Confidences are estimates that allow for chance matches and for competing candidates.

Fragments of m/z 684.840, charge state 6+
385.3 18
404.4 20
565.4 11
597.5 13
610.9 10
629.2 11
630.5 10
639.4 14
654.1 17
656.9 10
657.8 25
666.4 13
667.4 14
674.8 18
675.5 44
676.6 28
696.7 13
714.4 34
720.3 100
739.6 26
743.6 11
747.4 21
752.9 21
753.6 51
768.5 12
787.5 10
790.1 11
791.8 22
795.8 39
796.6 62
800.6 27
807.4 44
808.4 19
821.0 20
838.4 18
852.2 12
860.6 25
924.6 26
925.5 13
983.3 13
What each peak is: 807.4 = y7+, 404.4 = y7++, 739.6 = y13++, 796.6 = y14++ +N, 860.6 = y15++ +Q, 924.6 = y16++ +Q, 720.3 = b19+++, 795.8 = b21+++ +VQ, 808.4 = y7+ isotope
Assignment: QQTHEKIPETLENEHTGNAVQQNSIENQVPPETHVK (prob. 60%)

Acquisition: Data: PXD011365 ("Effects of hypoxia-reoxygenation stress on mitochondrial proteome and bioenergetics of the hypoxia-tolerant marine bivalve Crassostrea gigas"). The sample derives from Magallana gigas. The sample: material: gill mitochondria; extract: phosphoprotein-enriched mitochondrial proteins. The peptides result from digestion with trypsin. Fragment tolerance: 0.5 m/z.